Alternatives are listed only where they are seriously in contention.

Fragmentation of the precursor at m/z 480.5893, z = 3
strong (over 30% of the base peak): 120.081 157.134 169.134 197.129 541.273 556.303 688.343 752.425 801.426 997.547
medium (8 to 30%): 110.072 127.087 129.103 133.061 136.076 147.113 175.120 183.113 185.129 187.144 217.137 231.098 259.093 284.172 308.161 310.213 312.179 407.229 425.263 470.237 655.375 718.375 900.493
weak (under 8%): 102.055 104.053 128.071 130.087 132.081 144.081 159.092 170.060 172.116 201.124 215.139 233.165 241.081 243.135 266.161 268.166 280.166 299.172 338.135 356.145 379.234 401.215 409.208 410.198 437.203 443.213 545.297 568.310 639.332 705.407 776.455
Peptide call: ALEEPVLFAGEHK
P(correct): 99%
Runners-up: none
Elemental formula: C66H102N16O20 | Theoretical neutral mass: 1438.7456 Da | Error: +0.3 ppm | Intensity explained: 67% | Stretches of unproven order: A1-L2, G10-E11
Fragment matches: 157.134 (a2), 752.425 (b7), 169.134 (internal PV-28), 997.547 (y9), 801.426 (y7), 688.343 (y6), 120.081 (F immonium), 197.129 (internal PV), 541.273 (y5), 185.129 (b2), 110.072 (H immonium), 284.172 (y2), 129.103 (y1-18), 470.237 (y4), 259.093 (internal EE), 900.493 (y8), 231.098 (internal EE-28), 147.113 (y1), 310.213 (internal PVL), 215.139 (internal LE-28), 102.055 (E immonium), 241.081 (internal EE-18), 243.135 (internal LE), 338.135 (internal EEP-18), 266.161 (y2-18), 130.087 (y1-17), 639.332 (b6), 443.213 (b4), 356.145 (internal EEP), 401.215 (y7^2)

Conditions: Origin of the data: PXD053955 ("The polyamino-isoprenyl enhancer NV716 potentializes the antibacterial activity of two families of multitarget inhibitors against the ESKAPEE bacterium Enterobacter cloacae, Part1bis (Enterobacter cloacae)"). The sample was sourced from Enterobacter cloacae. Experimental condition: strain: ATCC 23355; material: cell lysate; extract: streptavidin enrichment of click-labelled proteins. Digestion of the proteins employed trypsin. The measurements were made on Q Exactive Plus. Charge deconvolution was applied to those fragments whose charge was readable.